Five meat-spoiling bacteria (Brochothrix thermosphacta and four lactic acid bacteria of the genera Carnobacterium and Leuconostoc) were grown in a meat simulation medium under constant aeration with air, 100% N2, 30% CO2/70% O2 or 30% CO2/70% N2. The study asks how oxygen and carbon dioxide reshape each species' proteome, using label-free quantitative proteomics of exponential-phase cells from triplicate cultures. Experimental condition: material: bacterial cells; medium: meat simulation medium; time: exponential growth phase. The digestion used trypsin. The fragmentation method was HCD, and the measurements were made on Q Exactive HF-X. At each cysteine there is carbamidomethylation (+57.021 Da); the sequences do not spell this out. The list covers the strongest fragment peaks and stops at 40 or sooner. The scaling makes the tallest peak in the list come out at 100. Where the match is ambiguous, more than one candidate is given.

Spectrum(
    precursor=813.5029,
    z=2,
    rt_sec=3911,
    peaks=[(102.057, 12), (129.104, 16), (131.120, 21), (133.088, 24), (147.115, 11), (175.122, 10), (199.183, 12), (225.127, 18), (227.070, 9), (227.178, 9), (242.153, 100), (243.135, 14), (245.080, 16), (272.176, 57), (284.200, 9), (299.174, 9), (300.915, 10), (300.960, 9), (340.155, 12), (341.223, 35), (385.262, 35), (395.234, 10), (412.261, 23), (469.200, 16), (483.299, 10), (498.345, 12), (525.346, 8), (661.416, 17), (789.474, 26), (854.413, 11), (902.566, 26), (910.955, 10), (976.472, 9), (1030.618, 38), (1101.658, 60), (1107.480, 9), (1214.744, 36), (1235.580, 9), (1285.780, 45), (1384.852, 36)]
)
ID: LQVALAQLQYLLPR
Match confidence: high
Mods: none | Theoretical neutral mass: 1624.9665 Da | Precursor mass error: +15.2 ppm | Share of listed intensity explained: 73% | Cleavages seen: 12 of 13 | Organism: Carnobacterium divergens | Stretches of unproven order: L1-Q2
Annotated peaks: 175.122: y1; 199.183: int(LL-CO); 225.127: b2-NH3; 227.178: int(LL); 242.153: b2; 272.176: y2; 284.200: int(VAL); 299.174: int(QVA); 341.223: b3; 385.262: y3; 395.234: b4-NH3; 412.261: b4; 498.345: y4; 525.346: b5; 661.416: y5; 789.474: y6; 902.566: y7; 1030.618: y8; 1101.658: y9; 1214.744: y10; 1285.780: y11; 1384.852: y12